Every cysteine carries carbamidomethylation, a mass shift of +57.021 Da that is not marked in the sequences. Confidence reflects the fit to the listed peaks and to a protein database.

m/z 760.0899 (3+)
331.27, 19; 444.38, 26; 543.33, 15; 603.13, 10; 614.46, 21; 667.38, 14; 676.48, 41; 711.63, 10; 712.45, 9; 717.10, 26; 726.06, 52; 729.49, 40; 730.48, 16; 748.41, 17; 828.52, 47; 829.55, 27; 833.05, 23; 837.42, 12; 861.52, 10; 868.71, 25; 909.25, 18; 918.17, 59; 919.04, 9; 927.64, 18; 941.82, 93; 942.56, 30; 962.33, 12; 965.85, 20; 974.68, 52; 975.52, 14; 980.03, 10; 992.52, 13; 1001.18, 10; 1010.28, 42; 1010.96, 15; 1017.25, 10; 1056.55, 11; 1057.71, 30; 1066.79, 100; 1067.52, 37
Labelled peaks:
m/z 331.27: y3
m/z 444.38: y4
m/z 543.33: y5
m/z 614.46: y6
m/z 729.49: y7
m/z 828.52: y8
m/z 927.64: y9
m/z 1056.55: y10
m/z 992.52: b9
m/z 676.48: b12(2+)
m/z 726.06: b13(2+)
m/z 833.05: b15(2+)
m/z 868.71: b16(2+)
m/z 918.17: b17(2+)
m/z 974.68: b18(2+)
m/z 1010.28: b19(2+)
m/z 1066.79: b20(2+)
m/z 748.41: b7-H2O
m/z 861.52: b8-H2O
m/z 667.38: b12-H2O(2+)
m/z 717.10: b13-H2O(2+)
m/z 909.25: b17-H2O(2+)
m/z 1001.18: b19-H2O(2+)
m/z 1057.71: b20-H2O(2+)
m/z 730.48: y7 M+1
m/z 829.55: y8 M+1
Sequence: VHTELADLLTEEVVDAVLAIK (99%)
Modified residues: none | Elemental formula: C102H172N24O34 | Precursor mass error: +0.5 ppm | Bonds covered: 11 of 20 | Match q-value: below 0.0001

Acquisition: Origin (species): Magallana gigas. Recorded for this sample: material: gill mitochondria; extract: phosphoprotein-enriched mitochondrial proteins. Enzymatic digestion was performed using trypsin. MS2 resolution: low (0.5 m/z tolerance).